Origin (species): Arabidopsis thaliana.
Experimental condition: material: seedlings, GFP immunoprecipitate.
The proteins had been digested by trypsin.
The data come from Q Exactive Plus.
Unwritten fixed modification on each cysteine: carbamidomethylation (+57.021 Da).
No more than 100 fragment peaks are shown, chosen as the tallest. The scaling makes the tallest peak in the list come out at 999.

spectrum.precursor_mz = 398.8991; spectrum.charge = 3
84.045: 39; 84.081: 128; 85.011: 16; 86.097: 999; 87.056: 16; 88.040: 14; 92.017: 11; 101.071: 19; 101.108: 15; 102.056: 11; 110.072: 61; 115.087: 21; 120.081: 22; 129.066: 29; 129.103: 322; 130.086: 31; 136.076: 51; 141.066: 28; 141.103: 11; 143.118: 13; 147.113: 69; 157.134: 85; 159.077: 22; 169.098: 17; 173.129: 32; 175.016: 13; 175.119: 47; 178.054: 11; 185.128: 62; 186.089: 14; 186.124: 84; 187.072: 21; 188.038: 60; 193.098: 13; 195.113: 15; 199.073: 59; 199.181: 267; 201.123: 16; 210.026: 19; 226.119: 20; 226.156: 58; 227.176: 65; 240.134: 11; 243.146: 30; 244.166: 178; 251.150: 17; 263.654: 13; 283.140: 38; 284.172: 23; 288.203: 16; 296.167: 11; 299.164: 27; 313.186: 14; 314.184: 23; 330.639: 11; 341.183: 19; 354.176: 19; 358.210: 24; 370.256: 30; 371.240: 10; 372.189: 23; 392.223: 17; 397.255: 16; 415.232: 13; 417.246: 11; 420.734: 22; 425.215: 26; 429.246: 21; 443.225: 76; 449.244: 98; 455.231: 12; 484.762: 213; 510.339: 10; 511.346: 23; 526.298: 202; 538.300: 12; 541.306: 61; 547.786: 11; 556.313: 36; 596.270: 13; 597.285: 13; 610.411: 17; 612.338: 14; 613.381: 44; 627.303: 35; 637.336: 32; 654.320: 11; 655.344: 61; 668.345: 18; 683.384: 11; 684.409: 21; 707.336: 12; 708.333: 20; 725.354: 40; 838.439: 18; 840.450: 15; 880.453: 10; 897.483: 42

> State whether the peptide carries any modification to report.
None to report.

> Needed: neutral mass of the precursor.
That works out to 1193.675 Da: (m/z − 1.00728) × 3.

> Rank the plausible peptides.
1) ILAGGKEPANPK (confidence 99%)

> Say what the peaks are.
147.113 y1 +K
244.166 y2 +P
358.210 y3 +N
429.246 y4 +A
526.298 y5 +P
263.654 y5(2+)
655.344 y6 +E
392.223 y7(2+) +K
840.450 y8 +G
420.734 y8(2+)
897.483 y9 +G
449.244 y9(2+)
484.762 y10(2+) +A
541.306 y11(2+) +L
227.176 b2 +IL
129.103 y1-H2O
130.086 y1-NH3
226.156 y2-H2O
341.183 y3-NH3
637.336 y6-H2O
880.453 y9-NH3
199.181 a2
101.071 internal AG-CO
129.066 internal AG
141.103 internal PA-CO
157.134 internal LA-CO
169.098 internal PA
185.128 internal LA
186.089 internal AN
186.124 internal GK
243.146 internal GGK
283.140 internal PAN
314.184 internal AGGK
372.189 internal GGKE
84.045 Imm-E-H2O
84.081 Imm-K-NH3
86.097 Imm-L/I
87.056 Imm-N
101.108 Imm-K
102.056 Imm-E